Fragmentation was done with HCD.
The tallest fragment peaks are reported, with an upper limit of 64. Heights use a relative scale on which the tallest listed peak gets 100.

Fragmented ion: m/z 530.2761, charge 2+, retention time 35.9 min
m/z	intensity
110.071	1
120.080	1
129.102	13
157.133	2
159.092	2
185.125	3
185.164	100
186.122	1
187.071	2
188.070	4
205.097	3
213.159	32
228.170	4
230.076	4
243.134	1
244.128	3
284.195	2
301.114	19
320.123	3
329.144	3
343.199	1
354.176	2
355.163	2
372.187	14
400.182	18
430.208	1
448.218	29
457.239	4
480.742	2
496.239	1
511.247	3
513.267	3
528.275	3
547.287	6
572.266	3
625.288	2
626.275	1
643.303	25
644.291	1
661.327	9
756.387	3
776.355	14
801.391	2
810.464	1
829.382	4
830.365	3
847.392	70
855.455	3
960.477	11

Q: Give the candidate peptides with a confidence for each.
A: VIADNVKDW (almost certain, 99%)

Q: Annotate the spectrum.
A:
159.09 → immonium W
185.16 → a2
187.07 → internal-AD
205.10 → y1
213.16 → b2
228.17 → internal-VK
230.08 → internal-DN
244.13 → internal-KD
284.20 → b3
301.11 → internal-ADN
320.12 → y2
329.14 → internal-DNV
343.20 → internal-VKD
400.18 → internal-ADNV
430.21 → y3-18
448.22 → y3
457.24 → internal-DNVK
480.74 → y8^2+
496.24 → b5-17
513.27 → b5
547.29 → y4
661.33 → y5
776.36 → y6
829.38 → y7-18
830.37 → y7-17
847.39 → y7
855.46 → b8
960.48 → y8

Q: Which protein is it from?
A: Triosephosphate isomerase (TPI1, P60174), residues 150 to 158.

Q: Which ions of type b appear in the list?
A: b2, b3, b5 and b8.

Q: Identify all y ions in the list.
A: y1, y2, y3, y4, y5, y6, y7 and y8.